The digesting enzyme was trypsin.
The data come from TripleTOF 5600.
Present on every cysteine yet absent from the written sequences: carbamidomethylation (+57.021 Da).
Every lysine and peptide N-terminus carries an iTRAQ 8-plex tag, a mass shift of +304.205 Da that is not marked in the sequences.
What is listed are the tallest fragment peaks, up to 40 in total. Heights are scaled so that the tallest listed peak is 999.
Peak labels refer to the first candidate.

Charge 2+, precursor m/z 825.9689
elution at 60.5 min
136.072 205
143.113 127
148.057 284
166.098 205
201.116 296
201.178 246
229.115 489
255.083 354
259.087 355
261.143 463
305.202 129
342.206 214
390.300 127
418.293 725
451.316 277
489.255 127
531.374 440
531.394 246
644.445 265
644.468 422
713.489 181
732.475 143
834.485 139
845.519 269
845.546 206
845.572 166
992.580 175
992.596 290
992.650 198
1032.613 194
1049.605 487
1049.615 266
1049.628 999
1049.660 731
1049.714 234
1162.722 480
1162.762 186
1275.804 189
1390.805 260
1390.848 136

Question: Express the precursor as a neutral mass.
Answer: The calculation (m/z − 1.00728) × 2 returns 1649.923 Da.

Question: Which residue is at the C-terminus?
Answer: The residue is glutamate (E).

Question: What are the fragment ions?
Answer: 261.143 y_2, 489.255 y_4, 418.293 b_1, 531.374 b_2, 644.468 b_3, 845.546 b_5, 992.596 b_6, 1049.628 b_7, 1162.722 b_8, 1275.804 b_9, 1390.805 b_10, 713.489 b_4-H2O, 1032.613 b_7-NH3, 390.300 a_1

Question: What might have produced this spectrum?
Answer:
1. ILLSNFGILDLE (firm)

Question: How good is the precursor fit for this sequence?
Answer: The theoretical value, m/z 825.9846, yields a relative error of -19.0 ppm.

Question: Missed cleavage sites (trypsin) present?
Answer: Missed sites: 0.